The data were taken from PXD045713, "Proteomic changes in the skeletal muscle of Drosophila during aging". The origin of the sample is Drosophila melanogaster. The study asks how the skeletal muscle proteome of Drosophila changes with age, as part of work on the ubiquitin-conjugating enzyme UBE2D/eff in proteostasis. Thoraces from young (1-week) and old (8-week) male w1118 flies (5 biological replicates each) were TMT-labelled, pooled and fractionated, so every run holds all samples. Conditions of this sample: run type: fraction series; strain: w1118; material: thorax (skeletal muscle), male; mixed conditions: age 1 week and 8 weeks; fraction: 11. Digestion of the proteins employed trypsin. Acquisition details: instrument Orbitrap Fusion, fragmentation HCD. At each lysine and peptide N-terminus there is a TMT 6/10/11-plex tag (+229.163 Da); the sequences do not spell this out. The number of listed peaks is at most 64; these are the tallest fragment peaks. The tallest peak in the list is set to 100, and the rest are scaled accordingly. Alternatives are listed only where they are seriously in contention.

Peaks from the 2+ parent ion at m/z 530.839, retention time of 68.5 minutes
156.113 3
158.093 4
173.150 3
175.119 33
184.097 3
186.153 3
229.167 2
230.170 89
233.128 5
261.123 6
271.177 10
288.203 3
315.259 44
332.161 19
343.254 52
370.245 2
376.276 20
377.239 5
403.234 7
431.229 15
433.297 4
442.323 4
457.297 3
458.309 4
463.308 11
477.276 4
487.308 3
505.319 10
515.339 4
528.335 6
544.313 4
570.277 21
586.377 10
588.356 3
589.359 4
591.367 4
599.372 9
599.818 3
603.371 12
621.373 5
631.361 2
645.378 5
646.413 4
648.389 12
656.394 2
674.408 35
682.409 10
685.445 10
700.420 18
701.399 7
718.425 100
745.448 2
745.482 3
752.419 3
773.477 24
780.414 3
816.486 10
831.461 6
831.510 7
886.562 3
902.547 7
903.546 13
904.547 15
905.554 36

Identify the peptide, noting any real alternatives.
IPYAVIR
Assignment confidence: 0.99

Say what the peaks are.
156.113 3 n/a
158.093 4 y1-NH3
173.150 3 n/a
175.119 33 y1
184.097 3 n/a
186.153 3 n/a
229.167 2 n/a
230.170 89 whole tag
233.128 5 internal-PY-CO
261.123 6 internal-PY
271.177 10 y2-NH3
288.203 3 y2
315.259 44 a1
332.161 19 internal-PYA
343.254 52 b1
370.245 2 y3-NH3
376.276 20 n/a
377.239 5 n/a
403.234 7 n/a
431.229 15 internal-PYAV
433.297 4 n/a
442.323 4 n/a
457.297 3 n/a
458.309 4 y4
463.308 11 n/a
477.276 4 n/a
487.308 3 n/a
505.319 10 n/a
515.339 4 n/a
528.335 6 n/a
544.313 4 internal-PYAVI
570.277 21 n/a
586.377 10 n/a
588.356 3 n/a
589.359 4 n/a
591.367 4 n/a
599.372 9 n/a
599.818 3 n/a
603.371 12 b3
621.373 5 y5
631.361 2 n/a
645.378 5 n/a
646.413 4 a4
648.389 12 n/a
656.394 2 b4-H2O
674.408 35 b4
682.409 10 n/a
685.445 10 n/a
700.420 18 n/a
701.399 7 y6-NH3
718.425 100 y6
745.448 2 n/a
745.482 3 a5
752.419 3 n/a
773.477 24 b5
780.414 3 n/a
816.486 10 n/a
831.461 6 n/a
831.510 7 n/a
886.562 3 b6
902.547 7 n/a
903.546 13 n/a
904.547 15 n/a
905.554 36 n/a

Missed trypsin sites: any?
No missed sites.

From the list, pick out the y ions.
y1, y2, y4, y5 and y6.

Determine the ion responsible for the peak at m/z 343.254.
The peak at m/z 343.254 is the ion b1, which here means the first residue (I), charge 1+.

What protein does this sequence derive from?
Mitochondrial E3 ubiquitin protein ligase 1 (Mul1, Q9VZJ9), residues 58 to 64.